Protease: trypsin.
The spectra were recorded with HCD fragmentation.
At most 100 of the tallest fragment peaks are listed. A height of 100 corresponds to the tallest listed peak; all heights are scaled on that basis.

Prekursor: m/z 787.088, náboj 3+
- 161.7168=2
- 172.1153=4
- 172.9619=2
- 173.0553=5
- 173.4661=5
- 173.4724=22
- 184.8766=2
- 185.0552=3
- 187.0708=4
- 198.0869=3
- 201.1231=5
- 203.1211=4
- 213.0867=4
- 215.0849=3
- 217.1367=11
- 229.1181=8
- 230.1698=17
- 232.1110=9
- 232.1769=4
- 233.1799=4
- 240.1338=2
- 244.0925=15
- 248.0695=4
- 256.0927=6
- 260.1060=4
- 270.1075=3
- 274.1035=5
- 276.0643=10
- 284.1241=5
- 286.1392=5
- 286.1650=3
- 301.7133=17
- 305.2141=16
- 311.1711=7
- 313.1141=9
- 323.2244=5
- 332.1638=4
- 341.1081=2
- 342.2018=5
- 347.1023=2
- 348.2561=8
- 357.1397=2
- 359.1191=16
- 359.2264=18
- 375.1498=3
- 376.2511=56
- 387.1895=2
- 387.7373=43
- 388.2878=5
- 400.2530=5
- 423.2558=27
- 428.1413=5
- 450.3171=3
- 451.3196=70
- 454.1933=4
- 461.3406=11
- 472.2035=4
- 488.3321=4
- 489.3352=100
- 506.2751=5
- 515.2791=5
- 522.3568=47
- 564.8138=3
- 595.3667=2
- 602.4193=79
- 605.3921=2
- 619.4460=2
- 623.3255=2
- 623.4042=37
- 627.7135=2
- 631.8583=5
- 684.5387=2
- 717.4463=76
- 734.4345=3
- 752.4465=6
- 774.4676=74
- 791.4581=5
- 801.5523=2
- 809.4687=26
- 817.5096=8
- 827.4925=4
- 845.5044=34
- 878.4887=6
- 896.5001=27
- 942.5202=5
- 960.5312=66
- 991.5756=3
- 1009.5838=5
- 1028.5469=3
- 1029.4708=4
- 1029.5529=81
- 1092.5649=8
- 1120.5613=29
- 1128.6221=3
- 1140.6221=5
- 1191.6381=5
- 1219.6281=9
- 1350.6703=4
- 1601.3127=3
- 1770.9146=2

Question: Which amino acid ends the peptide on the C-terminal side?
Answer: K, lysine.

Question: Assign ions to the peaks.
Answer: {"internal DG": 173.0553, "internal AD": 187.0708, "internal LS": 201.1231, "internal LD": 229.1181, "internal C[+57.0215]V-CO": 232.1110, "internal DGA": 244.0925, "internal DC[+57.0215]-CO": 248.0695, "internal SGE-H2O": 256.0927, "internal C[+57.0215]V": 260.1060, "internal SGE": 274.1035, "internal DC[+57.0215]": 276.0643, "internal LDG": 286.1392, "intact tag": 305.2141, "internal MLS": 332.1638, "internal ILD": 342.2018, "internal ADC[+57.0215]": 347.1023, "a1": 348.2561, "internal DGAD": 359.1191, "internal SGET": 375.1498, "b1": 376.2511, "internal LSGE": 387.1895, "y1": 451.3196, "a2": 461.3406, "b2": 489.3352, "y2": 522.3568, "b3": 602.4193, "y3-H2O": 605.3921, "y3": 623.4042, "b4": 717.4463, "y4-H2O": 734.4345, "y4": 752.4465, "b5": 774.4676, "y5-H2O": 791.4581, "y5": 809.4687, "a6": 817.5096, "b6-H2O": 827.4925, "b6": 845.5044, "y6-H2O": 878.4887, "y6": 896.5001, "b7-H2O": 942.5202, "b7": 960.5312, "y7-H2O": 991.5756, "y7": 1009.5838, "a8": 1092.5649, "b8": 1120.5613, "y8": 1140.6221, "a9": 1191.6381, "b9": 1219.6281, "b10": 1350.6703}

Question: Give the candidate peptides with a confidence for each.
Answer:
* [+304.2054]-AILDGADC[+57.0215]VMLSGETAK[+304.2054]	99%

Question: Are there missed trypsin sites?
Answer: None present.

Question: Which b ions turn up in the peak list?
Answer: b1, b2, b3, b4, b5, b6, b7, b8, b9 and b10.

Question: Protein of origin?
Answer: Pyruvate kinase 1 (CDC19, P00549), residues 321 to 337.

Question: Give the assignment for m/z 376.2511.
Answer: Peak at m/z 376.2511, assigned b1: the first residue (A), charge 1+.